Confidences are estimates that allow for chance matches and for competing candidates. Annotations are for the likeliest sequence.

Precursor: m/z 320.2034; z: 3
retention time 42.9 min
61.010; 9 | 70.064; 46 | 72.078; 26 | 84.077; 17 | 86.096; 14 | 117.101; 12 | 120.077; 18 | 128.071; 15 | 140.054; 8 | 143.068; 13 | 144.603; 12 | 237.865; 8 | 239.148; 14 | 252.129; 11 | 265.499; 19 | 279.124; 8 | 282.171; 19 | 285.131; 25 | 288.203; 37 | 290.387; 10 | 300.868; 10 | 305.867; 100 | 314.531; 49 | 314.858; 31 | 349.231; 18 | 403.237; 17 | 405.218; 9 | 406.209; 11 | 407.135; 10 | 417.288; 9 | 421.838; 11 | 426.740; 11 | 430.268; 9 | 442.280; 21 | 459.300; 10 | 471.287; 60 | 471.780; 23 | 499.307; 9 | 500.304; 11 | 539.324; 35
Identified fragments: 288.203 [y2]; 144.603 [y2++]; 459.300 [y3]; 430.268 [y6++]; 403.237 [b3]; 500.304 [b4]; 442.280 [y3-NH3]; 539.324 [y4-NH3]; 239.148 [b2-NH3]; 120.077 [b2-NH3++]; 314.531 [precursor-NH3+++]; 70.064 [P immonium]; 72.078 [V immonium]; 86.096 [L/I immonium]
Proposed sequence: VRFPK(+43.01)IR
Chance of being right: 85%
Modified residues: carbamylation on K5
Molecular formula: C44H75N15O9
Error: +1.2 ppm
Bonds covered: 4 of 6
Observed mass: 957.588 Da
Residues the ladder does not order: R2-F3, I6-R7

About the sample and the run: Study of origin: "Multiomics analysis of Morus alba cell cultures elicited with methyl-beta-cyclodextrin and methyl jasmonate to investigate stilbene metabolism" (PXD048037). The sample under study is from Morus alba. For digestion, trypsin was used. Run on 6550 iFunnel Q-TOF LC/MS, fragmented with CID.